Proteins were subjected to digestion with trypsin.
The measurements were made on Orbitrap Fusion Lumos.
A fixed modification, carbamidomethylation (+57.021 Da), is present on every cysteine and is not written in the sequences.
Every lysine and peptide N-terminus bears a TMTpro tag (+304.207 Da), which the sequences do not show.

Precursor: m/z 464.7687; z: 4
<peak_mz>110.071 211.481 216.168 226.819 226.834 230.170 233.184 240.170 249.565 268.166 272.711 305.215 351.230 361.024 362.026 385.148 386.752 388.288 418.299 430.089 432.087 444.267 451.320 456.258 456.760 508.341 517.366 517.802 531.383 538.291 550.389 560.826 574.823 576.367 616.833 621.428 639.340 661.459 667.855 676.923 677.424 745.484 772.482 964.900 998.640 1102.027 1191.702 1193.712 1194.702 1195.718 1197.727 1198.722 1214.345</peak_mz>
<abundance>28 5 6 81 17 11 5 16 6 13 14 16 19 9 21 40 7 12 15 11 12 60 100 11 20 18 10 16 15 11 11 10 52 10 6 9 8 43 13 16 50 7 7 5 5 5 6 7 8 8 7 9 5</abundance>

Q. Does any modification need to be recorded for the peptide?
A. None.

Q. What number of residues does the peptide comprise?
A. Length: 11 residues.

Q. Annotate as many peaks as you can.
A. y1 +K 451.320; b4++ 386.752; b5++ +D 444.267; b6++ +F 517.802; b7++ +N 574.823; b8++ +E 639.340; b9++ +G 667.855; tag ion 305.215

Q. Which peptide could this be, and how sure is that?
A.
  RLPTDFNEGAK, confident, 98%

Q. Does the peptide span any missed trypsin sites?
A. Missed cleavage count: 1; located after R1.

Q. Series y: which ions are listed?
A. y1.

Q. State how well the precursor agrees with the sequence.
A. The theoretical value, m/z 464.7685, yields a relative error of +0.4 ppm.